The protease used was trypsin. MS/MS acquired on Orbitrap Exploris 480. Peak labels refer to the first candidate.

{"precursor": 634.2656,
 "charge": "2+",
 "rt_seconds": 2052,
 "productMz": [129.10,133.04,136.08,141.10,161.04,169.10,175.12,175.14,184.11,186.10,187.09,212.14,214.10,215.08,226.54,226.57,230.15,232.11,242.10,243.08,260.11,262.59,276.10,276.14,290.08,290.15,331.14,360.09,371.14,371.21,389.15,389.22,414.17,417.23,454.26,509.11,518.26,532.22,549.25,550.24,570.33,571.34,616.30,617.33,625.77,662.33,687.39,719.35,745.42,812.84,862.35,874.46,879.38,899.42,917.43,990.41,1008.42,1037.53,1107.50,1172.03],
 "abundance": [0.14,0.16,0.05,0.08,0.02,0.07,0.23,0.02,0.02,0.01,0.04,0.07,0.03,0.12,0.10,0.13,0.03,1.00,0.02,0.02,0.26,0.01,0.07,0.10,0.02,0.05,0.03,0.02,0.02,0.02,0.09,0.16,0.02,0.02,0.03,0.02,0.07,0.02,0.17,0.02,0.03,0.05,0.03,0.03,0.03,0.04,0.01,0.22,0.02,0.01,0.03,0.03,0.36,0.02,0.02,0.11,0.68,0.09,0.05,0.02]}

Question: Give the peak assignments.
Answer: 175.12 y1 +R; 290.15 y2 +D; 549.25 y4 +C[+57.0215]V; 662.33 y5 +I; 719.35 y6 +G; 879.38 y7 +C[+57.0215]; 1008.42 y8 +E; 1107.50 y9 +V; 260.11 b2 +C[+57.0215]V; 389.15 b3 +E; 532.22 y4-NH3; 862.35 y7-NH3; 990.41 y8-H2O; 242.10 b2-H2O; 371.14 b3-H2O; 133.04 a1; 232.11 a2; 290.08 internal EC[+57.0215]; 331.14 internal C[+57.0215]GI

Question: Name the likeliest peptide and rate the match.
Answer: C[+57.0215]VEC[+57.0215]GIC[+57.0215]VDR, 0.99

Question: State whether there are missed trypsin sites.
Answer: Missed sites: 0.

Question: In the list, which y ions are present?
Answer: y1, y2, y4, y5, y6, y7, y8 and y9.